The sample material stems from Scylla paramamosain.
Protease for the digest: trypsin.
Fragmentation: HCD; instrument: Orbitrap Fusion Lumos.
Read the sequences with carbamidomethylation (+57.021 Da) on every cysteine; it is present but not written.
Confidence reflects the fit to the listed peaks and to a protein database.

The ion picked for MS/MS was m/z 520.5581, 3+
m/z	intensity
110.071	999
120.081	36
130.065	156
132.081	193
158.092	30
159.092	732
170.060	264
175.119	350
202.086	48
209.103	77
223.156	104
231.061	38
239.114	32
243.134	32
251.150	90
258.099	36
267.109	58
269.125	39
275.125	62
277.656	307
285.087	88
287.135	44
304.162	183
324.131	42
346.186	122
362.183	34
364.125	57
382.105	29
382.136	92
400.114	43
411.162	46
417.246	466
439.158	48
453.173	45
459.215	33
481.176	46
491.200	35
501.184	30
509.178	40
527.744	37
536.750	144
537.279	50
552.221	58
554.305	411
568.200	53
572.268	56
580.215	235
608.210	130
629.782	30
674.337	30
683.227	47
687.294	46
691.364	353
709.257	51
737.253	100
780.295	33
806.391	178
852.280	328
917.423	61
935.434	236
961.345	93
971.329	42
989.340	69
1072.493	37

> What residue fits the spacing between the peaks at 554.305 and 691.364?
Peak-to-peak difference 137.059; matches histidine (H), residue mass 137.059.

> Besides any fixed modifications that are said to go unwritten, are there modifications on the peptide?
Nope.

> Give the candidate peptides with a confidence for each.
WDDAHEDHHIER
Est. probability: 99%
Could also be: none found

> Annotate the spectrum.
175.119,y1
304.162,y2
417.246,y3
554.305,y4
277.656,y4++
691.364,y5
346.186,y5++
806.391,y6
935.434,y7
1072.493,y8
536.750,y8++
572.268,y9++
629.782,y10++
687.294,y11++
158.092,y1-NH3
287.135,y2-NH3
537.279,y4-NH3
674.337,y5-NH3
917.423,y7-H2O
459.215,y7-H2O++
527.744,y8-H2O++
209.103,int AH
223.156,int HI-CO
231.061,int DD
239.114,int HE-CO
243.134,int IE
251.150,int HI
267.109,int HE
275.125,int HH
324.131,int DAH
364.125,int HED-H2O
382.136,int HED
439.158,int DDAH
453.173,int DAHE
110.071,imm H
159.092,imm W